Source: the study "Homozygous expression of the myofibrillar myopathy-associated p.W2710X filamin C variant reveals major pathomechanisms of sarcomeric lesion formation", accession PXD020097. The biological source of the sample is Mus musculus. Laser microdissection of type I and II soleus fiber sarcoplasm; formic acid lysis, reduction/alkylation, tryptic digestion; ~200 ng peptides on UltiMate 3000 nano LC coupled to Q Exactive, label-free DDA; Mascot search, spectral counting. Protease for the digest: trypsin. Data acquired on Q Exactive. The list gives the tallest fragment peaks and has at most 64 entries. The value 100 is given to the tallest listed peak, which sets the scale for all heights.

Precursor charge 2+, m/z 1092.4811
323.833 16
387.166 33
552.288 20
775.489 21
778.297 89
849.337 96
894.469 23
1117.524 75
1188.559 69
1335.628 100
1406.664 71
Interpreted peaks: 778.297 -> b6, 849.337 -> b7, 1335.628 -> y11, 1406.664 -> y12
ID: EDC[+57.0215]LPYANTVLQC[+57.0215]LDGC[+57.0215]R - 0.60